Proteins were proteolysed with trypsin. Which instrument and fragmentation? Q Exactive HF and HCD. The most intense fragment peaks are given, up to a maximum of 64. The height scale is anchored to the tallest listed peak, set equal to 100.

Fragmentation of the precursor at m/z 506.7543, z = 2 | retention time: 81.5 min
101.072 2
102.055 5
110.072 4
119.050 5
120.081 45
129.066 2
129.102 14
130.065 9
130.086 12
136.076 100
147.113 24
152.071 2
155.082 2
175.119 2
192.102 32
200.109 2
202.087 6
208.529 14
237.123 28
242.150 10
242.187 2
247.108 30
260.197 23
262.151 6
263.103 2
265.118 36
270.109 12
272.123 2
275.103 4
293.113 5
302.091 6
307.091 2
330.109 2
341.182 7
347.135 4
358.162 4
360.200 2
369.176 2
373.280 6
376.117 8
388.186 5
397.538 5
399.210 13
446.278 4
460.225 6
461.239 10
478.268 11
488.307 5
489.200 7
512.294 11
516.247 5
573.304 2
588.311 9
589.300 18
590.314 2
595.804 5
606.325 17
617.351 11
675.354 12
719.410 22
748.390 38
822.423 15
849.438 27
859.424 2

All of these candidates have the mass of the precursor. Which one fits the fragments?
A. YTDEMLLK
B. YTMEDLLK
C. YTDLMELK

YTMEDLLK, listed as B.

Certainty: 0.99
Explained peaks:
102.055	immonium E
129.102	y1-H2O
130.086	y1-NH3
136.076	immonium Y
147.113	y1
237.123	a2
242.187	y2-H2O
247.108	b2-H2O
260.197	y2
265.118	b2
358.162	internal EDL
373.280	y3
376.117	internal MED
488.307	y4
489.200	internal MEDL
617.351	y5
748.390	y6
849.438	y7